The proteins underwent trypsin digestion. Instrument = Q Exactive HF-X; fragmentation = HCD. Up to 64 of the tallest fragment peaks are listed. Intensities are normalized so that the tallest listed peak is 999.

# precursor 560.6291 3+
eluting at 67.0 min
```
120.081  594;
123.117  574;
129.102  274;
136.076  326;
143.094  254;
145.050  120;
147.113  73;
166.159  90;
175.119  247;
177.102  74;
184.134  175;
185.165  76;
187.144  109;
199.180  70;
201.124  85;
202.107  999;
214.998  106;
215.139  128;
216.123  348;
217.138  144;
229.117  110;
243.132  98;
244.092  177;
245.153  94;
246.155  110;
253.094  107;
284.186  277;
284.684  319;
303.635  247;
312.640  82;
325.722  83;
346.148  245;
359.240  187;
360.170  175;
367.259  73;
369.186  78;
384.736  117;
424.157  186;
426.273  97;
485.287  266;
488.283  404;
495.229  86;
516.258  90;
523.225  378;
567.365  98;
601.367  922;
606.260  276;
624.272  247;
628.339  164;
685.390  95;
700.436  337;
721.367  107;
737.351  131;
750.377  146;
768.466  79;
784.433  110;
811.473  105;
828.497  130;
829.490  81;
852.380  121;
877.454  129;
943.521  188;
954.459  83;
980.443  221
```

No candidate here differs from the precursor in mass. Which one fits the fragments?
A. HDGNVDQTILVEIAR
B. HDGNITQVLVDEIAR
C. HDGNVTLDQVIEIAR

Best fit: C
For the b and y ions, the match counts are 9 for A, 6 for B and 17 for C.

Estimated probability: 0.99
Peak annotations:
175.12: y1+
246.16: y2+
253.09: b2+
303.64: b6-H2O++
312.64: b6++
359.24: y3+
369.19: b7++
424.16: b4+
488.28: y4+
495.23: a5+
523.23: b5+
601.37: y5+
606.26: b6-H2O+
624.27: b6+
700.44: y6+
737.35: b7+
811.47: y7-NH3+
828.50: y7+
852.38: b8+
943.52: y8+
980.44: b9+